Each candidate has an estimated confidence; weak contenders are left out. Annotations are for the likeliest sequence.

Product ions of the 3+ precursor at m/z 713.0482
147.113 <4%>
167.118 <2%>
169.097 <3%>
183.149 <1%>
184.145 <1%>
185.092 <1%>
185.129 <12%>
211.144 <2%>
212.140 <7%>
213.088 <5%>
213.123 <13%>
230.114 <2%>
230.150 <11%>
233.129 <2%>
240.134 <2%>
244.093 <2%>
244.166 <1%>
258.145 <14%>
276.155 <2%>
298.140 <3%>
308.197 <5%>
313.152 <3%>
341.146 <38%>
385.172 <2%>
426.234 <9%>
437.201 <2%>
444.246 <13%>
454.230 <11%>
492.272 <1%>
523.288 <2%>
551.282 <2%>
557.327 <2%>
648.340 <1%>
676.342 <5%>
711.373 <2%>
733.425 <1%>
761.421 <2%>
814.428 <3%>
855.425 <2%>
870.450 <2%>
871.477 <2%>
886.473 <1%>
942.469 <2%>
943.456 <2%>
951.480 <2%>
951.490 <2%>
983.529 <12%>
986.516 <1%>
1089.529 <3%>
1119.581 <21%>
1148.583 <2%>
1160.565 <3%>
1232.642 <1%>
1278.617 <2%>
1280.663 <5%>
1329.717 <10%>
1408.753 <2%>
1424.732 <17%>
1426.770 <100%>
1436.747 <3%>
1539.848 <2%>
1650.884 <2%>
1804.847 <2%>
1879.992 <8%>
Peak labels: y1 +K 147.113; y2 +E 276.155; y4 +PA 444.246; y5 +L 557.327; y7 +QE 814.428; y8 +H 951.490; y10 +PA 1119.581; y12 +PL 1329.717; y13 +P 1426.770; y14 +L 1539.848; y17 +PDQ 1879.992; b2 +(+57.02)-VT 258.145; b6 711.373; y4-H2O 426.234; y13-H2O 1408.753; y14-H2O 2+ 761.421; y15-NH3 1650.884; b2-H2O 240.134; a2 230.150; internal PA 169.097; internal LP-CO 183.149; internal PD-CO 185.092; internal LP 211.144; internal PD 213.088; internal DQ 244.093; internal PAE 298.140; internal LPP 308.197; internal PDQ 341.146; internal PDQL 454.230; internal PDQLP 551.282; internal PDQLPP 648.340; internal PAHQEL 676.342
Shortlist:
  (+57.02)-VTPDQLPPLPAHQELPAEK, 0.70

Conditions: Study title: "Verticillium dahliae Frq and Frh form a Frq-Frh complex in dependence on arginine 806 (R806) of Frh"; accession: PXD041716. The sample derives from Verticillium dahliae JR2. Digestion was done with trypsin. For these measurements the instrument was Q Exactive HF. Charge deconvolution was applied to those fragments whose charge was readable.